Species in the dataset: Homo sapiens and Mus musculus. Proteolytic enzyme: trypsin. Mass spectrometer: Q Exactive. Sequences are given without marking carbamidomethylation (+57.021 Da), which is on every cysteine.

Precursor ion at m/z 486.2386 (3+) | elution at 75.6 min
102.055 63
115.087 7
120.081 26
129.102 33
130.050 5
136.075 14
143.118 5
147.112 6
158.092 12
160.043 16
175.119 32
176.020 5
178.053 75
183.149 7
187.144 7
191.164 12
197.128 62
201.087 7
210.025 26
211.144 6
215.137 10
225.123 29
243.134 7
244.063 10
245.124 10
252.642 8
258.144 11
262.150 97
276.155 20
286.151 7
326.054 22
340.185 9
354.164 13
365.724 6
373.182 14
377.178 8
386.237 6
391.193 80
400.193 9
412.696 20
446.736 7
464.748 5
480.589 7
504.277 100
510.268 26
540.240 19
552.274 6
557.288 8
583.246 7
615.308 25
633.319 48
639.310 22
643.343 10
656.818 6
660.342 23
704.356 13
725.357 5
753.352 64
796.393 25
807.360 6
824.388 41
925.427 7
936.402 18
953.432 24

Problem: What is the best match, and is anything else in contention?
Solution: [-17.0265]-QLERENAELESR
Reliability: confident

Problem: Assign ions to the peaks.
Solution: immonium E at 102.055, y1-NH3 at 158.092, y1 at 175.119, a2 at 197.128, int(AE) at 201.087, int(LE-CO) at 215.137, b2 at 225.123, int(LE) at 243.134, y2-NH3 at 245.124, y4++ at 252.642, y2 at 262.150, int(ER) at 286.151, b3 at 354.164, y3-H2O at 373.182, b6++ at 377.178, y3 at 391.193, int(REN) at 400.193, b7++ at 412.696, y4 at 504.277, b4 at 510.268, y9++ at 552.274, y5-H2O at 615.308, y5 at 633.319, b5 at 639.310, y6 at 704.356, a6 at 725.357, b6 at 753.352, a7 at 796.393, b7-NH3 at 807.360, b7 at 824.388, b8-NH3 at 936.402, b8 at 953.432

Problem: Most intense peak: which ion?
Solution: m/z 504.277 = y4; the last 4 residues (LESR), charge 1+.

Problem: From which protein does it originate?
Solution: Keratin, type I cuticular Ha6 (KRT36, O76013, Homo sapiens), residues 113 to 124.

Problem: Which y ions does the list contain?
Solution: y1, y2, y3, y4, y5, y6 and y9.

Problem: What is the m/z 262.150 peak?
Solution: m/z 262.150, ion y2, the last 2 residues (SR), charge 1+.